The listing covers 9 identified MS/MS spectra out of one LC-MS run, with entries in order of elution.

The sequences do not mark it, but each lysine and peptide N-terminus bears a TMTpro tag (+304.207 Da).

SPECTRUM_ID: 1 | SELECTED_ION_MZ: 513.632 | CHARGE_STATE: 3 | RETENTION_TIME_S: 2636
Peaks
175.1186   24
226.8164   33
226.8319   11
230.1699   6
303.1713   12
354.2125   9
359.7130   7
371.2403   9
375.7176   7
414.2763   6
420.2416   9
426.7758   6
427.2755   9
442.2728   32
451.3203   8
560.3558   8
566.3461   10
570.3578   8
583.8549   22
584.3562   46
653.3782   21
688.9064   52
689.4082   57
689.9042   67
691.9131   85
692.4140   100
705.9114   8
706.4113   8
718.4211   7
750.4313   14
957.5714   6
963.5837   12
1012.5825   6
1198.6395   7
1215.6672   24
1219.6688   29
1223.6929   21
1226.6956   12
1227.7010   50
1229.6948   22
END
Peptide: HYLAPSDK (0.90)
Mods: only the fixed ones
Bond coverage: 7 of 7
Measured neutral mass: 1537.874 Da
Ions assigned: [(442.2728, "b1"), (653.3782, "y3"), (750.4313, "y4"), (303.1713, "b2^2+"), (566.3461, "y2"), (451.3203, "y1"), (718.4211, "b3"), (375.7176, "y4^2+"), (359.7130, "b3^2+"), (414.2763, "a1")]

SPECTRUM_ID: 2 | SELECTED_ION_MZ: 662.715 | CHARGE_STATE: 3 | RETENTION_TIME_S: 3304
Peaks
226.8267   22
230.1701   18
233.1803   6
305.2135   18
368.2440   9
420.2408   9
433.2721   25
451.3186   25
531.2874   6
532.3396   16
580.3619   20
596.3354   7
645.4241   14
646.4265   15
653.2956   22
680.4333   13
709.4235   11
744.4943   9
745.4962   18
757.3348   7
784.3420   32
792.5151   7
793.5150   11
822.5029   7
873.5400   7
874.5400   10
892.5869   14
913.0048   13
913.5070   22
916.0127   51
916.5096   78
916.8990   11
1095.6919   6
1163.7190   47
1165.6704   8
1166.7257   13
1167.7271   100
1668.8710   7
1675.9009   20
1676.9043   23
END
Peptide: YAGLIQEGDKQR (0.90)
Mods: only the fixed ones
Bond coverage: 4 of 11
Measured neutral mass: 1985.123 Da
Ions assigned: [(305.2135, "cleaved tag"), (709.4235, "b4"), (368.2440, "y3^2+"), (596.3354, "b3"), (822.5029, "b5")]

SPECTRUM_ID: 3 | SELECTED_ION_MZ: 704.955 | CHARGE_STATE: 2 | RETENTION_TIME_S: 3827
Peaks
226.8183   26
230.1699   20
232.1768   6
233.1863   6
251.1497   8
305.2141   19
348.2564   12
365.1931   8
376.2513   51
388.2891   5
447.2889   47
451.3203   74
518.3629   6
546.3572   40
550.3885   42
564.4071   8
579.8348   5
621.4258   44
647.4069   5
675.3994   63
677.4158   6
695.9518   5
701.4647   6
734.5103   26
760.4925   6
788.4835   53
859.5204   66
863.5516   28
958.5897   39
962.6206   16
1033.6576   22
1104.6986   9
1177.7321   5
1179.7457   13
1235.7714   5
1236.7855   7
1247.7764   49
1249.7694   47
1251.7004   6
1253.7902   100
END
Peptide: AAVELAVK (0.99)
Mods: only the fixed ones
Bond coverage: 7 of 7
Measured neutral mass: 1407.895 Da
Ions assigned: [(451.3203, "y1"), (859.5204, "b6"), (675.3994, "b4"), (788.4835, "b5"), (376.2513, "b1"), (447.2889, "b2"), (621.4258, "y3"), (550.3885, "y2"), (546.3572, "b3"), (958.5897, "b7"), (863.5516, "y5"), (734.5103, "y4"), (1033.6576, "y7"), (305.2141, "cleaved tag"), (962.6206, "y6"), (348.2564, "a1"), (518.3629, "a3"), (760.4925, "a5"), (695.9518, "parent-18^2+"), (647.4069, "a4")]

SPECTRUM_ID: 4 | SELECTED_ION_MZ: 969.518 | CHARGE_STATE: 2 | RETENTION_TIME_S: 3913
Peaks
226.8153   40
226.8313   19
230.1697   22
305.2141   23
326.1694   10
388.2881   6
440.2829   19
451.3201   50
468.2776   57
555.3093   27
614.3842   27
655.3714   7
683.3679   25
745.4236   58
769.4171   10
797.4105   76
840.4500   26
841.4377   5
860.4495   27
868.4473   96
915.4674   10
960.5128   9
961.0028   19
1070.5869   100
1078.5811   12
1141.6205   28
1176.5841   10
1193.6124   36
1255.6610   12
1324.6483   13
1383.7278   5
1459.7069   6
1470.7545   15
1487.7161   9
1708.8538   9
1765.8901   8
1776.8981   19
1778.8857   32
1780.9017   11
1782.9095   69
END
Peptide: YSQNAPLDMYK (0.99)
Mods: only the fixed ones
Bond coverage: 9 of 10
Measured neutral mass: 1937.021 Da
Ions assigned: [(1070.5869, "y6"), (868.4473, "b5"), (797.4105, "b4"), (745.4236, "y3"), (468.2776, "b1"), (451.3201, "y1"), (1193.6124, "b8"), (1141.6205, "y7"), (614.3842, "y2"), (555.3093, "b2"), (860.4495, "y4"), (840.4500, "a5"), (683.3679, "b3"), (305.2141, "cleaved tag"), (440.2829, "a1"), (961.0028, "parent-17^2+"), (1470.7545, "y10"), (1324.6483, "b9"), (1255.6610, "y8"), (1078.5811, "b7"), (769.4171, "a4"), (326.1694, "int. PLD"), (1176.5841, "b8-17"), (960.5128, "parent-18^2+"), (1487.7161, "b10"), (655.3714, "a3"), (1383.7278, "y9")]

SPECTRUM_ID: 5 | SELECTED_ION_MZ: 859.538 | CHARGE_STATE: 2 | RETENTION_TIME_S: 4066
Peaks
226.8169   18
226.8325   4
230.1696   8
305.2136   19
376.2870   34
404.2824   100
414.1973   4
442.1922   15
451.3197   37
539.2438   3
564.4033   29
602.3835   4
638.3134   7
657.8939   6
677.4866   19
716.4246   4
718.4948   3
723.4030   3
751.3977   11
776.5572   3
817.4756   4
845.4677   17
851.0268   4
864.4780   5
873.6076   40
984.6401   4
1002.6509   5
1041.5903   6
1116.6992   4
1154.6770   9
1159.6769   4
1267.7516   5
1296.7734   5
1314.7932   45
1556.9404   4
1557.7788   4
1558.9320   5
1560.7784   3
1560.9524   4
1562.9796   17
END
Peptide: VPTNEPVIIK (0.99)
Mods: only the fixed ones
Bond coverage: 8 of 9
Measured neutral mass: 1717.061 Da
Ions assigned: [(404.2824, "b1"), (1314.7932, "y9"), (873.6076, "y5"), (451.3197, "y1"), (376.2870, "a1"), (564.4033, "y2"), (677.4866, "y3"), (305.2136, "cleaved tag"), (845.4677, "b5"), (442.1922, "int. PTNE"), (1154.6770, "b8"), (638.3134, "int. PTNEPV"), (657.8939, "y9^2+"), (1041.5903, "b7"), (1002.6509, "y6"), (1267.7516, "b9"), (1296.7734, "y9-18"), (716.4246, "b4"), (817.4756, "a5"), (984.6401, "y6-18"), (1116.6992, "y7"), (851.0268, "parent-17^2+"), (602.3835, "b3"), (776.5572, "y4"), (539.2438, "int. PTNEP")]

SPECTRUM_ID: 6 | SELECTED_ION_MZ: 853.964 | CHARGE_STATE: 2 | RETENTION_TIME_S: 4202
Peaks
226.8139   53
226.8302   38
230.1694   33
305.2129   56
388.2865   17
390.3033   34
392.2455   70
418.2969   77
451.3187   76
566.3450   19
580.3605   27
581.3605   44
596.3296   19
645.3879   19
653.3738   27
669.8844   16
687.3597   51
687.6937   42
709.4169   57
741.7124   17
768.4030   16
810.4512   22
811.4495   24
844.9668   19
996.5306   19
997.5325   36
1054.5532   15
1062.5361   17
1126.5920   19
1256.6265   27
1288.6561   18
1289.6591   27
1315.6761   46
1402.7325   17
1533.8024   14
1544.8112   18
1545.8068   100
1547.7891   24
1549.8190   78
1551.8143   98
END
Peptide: SPGVFFDSDK (0.99)
Mods: only the fixed ones
Bond coverage: 6 of 9
Measured neutral mass: 1705.913 Da
Ions assigned: [(451.3187, "y1"), (392.2455, "b1"), (305.2129, "cleaved tag"), (1315.6761, "y9"), (653.3738, "y3"), (844.9668, "parent-18^2+"), (645.3879, "b4"), (566.3450, "y2"), (1062.5361, "y6"), (768.4030, "y4"), (1054.5532, "b7")]

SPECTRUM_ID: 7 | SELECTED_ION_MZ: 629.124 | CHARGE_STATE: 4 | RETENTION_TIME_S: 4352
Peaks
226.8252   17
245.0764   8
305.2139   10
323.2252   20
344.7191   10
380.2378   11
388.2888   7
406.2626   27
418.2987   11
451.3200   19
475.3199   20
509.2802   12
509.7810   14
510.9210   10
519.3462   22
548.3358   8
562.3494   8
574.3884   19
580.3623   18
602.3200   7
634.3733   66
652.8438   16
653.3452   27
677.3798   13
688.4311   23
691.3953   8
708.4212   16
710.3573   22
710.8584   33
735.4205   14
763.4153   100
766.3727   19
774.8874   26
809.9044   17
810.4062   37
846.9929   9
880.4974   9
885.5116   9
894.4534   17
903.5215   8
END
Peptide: IGVNAGSLEKDLQEK (0.99)
Mods: only the fixed ones
Bond coverage: 9 of 14
Measured neutral mass: 2512.467 Da
Ions assigned: [(688.4311, "b4"), (475.3199, "b2"), (451.3200, "y1"), (574.3884, "b3"), (580.3623, "y2"), (708.4212, "y3"), (677.3798, "int. EKD"), (418.2987, "b1"), (305.2139, "cleaved tag"), (885.5116, "b7-18"), (846.9929, "b11^2+"), (903.5215, "b7"), (562.3494, "y2-18"), (691.3953, "y3-17")]

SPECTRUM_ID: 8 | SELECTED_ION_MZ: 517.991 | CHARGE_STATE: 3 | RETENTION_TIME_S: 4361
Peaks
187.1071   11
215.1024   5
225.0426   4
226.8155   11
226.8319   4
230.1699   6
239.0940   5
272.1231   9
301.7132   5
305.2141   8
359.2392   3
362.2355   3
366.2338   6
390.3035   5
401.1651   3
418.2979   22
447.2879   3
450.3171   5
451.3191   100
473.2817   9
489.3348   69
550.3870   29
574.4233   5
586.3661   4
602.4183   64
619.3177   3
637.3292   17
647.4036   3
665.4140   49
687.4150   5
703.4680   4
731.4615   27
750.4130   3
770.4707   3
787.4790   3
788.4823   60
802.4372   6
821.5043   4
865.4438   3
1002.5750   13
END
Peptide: LALEGVDVK (0.99)
Mods: only the fixed ones
Bond coverage: 8 of 8
Measured neutral mass: 1550.951 Da
Ions assigned: [(451.3191, "y1"), (489.3348, "b2"), (602.4183, "b3"), (788.4823, "b5"), (665.4140, "y3"), (550.3870, "y2"), (731.4615, "b4"), (418.2979, "b1"), (1002.5750, "b7"), (187.1071, "int. VD-28"), (272.1231, "int. GVD"), (305.2141, "cleaved tag"), (390.3035, "a1"), (574.4233, "a3"), (215.1024, "int. VD"), (703.4680, "a4"), (821.5043, "y5"), (647.4036, "y3-18"), (401.1651, "int. EGVD"), (770.4707, "b5-18")]
Further peaks fit a co-eluting peptide: GMSGLDTLNALR, 3+, precursor 517.96. Ions: y3 359.2392, y4 473.2817, y5 586.3661, b4 637.3292, y6 687.4150, b5 750.4130, y7 802.4372, b6 865.4438

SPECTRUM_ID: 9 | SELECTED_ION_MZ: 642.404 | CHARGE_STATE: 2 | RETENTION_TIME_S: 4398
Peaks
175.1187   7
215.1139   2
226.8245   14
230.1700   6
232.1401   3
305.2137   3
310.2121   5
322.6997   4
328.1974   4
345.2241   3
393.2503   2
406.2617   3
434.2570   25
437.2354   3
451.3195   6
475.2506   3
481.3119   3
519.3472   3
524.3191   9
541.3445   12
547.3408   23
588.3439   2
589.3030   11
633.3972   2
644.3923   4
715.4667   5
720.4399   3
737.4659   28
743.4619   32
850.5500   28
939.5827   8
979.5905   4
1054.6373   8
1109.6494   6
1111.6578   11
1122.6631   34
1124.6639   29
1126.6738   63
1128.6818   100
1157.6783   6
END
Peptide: ELPVPVIGR (0.99)
Mods: only the fixed ones
Bond coverage: 7 of 8
Measured neutral mass: 1282.793 Da
Ions assigned: [(743.4619, "b4"), (850.5500, "y8"), (737.4659, "y7"), (434.2570, "b1"), (547.3408, "b2"), (541.3445, "y5"), (524.3191, "y5-17"), (939.5827, "b6"), (175.1187, "y1"), (310.2121, "int. LPV"), (715.4667, "a4"), (644.3923, "b3"), (328.1974, "y3-17"), (519.3472, "a2"), (305.2137, "cleaved tag"), (345.2241, "y3"), (406.2617, "a1"), (232.1401, "y2"), (720.4399, "y7-17"), (633.3972, "parent-18^2+"), (215.1139, "y2-17"), (393.2503, "int. PVPV")]

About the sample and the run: Digested with trypsin. Spectrometer: Orbitrap Fusion Lumos.